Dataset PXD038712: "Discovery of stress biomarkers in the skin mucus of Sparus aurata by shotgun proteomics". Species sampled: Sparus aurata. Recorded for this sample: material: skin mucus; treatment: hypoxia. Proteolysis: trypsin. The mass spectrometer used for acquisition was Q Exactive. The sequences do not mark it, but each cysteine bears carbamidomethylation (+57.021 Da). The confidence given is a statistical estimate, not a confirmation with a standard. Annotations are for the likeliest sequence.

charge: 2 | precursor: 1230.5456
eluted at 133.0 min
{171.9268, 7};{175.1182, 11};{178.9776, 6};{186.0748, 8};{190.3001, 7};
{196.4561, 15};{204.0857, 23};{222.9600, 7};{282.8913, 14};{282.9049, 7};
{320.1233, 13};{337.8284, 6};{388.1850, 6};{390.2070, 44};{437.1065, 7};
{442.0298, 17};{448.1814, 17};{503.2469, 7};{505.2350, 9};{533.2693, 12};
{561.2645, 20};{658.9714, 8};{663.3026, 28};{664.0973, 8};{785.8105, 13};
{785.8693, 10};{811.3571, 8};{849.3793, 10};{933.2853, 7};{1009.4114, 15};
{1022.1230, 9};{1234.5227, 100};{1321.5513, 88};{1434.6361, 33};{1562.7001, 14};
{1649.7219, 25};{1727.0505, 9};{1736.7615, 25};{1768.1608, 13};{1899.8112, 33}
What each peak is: y1+ (175.1182), b3+ (320.1233), y3+ (390.2070), b5+ (448.1814), y4+ (505.2350), a6+ (533.2693), b6+ (561.2645), y6+ (663.3026), b8+ (811.3571), y7+ (849.3793), y8+ (1009.4114), y10+ (1234.5227), y11+ (1321.5513), y12+ (1434.6361), y13+ (1562.7001), y14+ (1649.7219), y15+ (1736.7615), y16+ (1899.8112)
Top candidate: DGFAGIYSSQLSPQCWSADSQR (0.99)
Bonds covered: 15 of 21; Protein match: Acylamino-acid-releasing enzyme (apeh, A0A671UZN5); Location: 374-395; Species: Sparus aurata